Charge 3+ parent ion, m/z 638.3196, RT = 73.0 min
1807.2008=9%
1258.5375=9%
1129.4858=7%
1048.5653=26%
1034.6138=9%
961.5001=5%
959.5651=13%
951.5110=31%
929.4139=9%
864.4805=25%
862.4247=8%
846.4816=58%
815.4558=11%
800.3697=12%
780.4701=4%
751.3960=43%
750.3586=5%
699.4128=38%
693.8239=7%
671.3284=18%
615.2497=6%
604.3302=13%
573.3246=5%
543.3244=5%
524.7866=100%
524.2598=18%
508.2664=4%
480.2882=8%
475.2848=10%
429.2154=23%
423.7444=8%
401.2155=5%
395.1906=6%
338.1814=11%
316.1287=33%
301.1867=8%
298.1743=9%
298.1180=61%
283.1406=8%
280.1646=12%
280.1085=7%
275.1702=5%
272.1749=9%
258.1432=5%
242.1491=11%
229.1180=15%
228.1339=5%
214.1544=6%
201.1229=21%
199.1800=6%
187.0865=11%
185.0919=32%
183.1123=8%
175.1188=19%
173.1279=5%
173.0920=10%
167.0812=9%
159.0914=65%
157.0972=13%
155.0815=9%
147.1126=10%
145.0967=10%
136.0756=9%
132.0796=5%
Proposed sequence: ATQLLKEAEEEFWYR
P(correct): 99%
PTMs: none
Molecular formula: C88H129N21O27
Calculated mass: 1911.9367 Da
Mass error: +0.2 ppm
Share of listed intensity explained: 23%
Backbone bonds with an ion: 11 of 14
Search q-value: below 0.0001
Precursor neutral mass: 1911.937 Da
Residues the ladder does not order: A1-T2, Q3-L4, A8-E9
Interpreted peaks: immonium W at 159.0914, y1 at 175.1188, y4 at 671.3284, y3 at 524.2598, y5 at 800.3697, y2 at 338.1814, a2 at 145.0967, b2 at 173.0920, y9 at 1258.5375, immonium Y at 136.0756, b2-H2O at 155.0815, y6 at 929.4139, b3-H2O at 283.1406, y13-NH3^2 at 862.4247, y8 at 1129.4858, y10^2 at 693.8239, y11^2 at 750.3586

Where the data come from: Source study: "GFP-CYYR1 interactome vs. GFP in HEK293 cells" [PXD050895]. This one is from Homo sapiens. Recorded for this sample: strain: HEK293; material: cell lysate; extract: GFP-Trap affinity pull-down. Digestion of the proteins employed trypsin. Data were collected with HCD fragmentation on Q Exactive HF-X.